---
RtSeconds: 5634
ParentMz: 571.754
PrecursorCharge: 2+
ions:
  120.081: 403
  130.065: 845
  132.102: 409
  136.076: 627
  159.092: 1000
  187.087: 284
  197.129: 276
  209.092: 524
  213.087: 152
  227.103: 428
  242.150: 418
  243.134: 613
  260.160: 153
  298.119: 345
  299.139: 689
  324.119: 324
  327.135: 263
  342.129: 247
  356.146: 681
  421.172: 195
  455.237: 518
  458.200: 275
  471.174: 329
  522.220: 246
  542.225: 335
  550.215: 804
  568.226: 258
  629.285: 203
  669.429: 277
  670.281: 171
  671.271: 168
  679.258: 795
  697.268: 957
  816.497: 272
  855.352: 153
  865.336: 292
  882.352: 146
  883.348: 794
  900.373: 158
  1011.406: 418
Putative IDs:
1) EPDPEEWQL (confident, 99%)
Modifications: none
Cleavages seen: 6 of 8
Observed mass: 1141.493 Da
Peak annotations:
132.102 y1
159.092 immonium W
209.092 b2-H2O
213.087 internal-PD
227.103 b2
242.150 y2-H2O
243.134 y2-NH3
260.160 y2
324.119 b3-H2O
342.129 b3
356.146 internal-PEE
421.172 b4-H2O
471.174 internal-DPEE
542.225 internal-PEEW
550.215 b5-H2O
568.226 b5
670.281 internal-PEEWQ
679.258 b6-H2O
697.268 b6
855.352 a7
865.336 b7-H2O
883.348 b7
1011.406 b8

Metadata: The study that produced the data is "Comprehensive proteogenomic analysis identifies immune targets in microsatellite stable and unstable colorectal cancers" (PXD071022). The biological source of the sample is Homo sapiens. Recorded for this sample: material: primary tumor tissue (large intestine); clinical group: colorectal adenocarcinoma; extract: HLA class I peptides (W6/32 immunoprecipitation). Undigested sample; no protease applied. Source instrument: Orbitrap Ascend.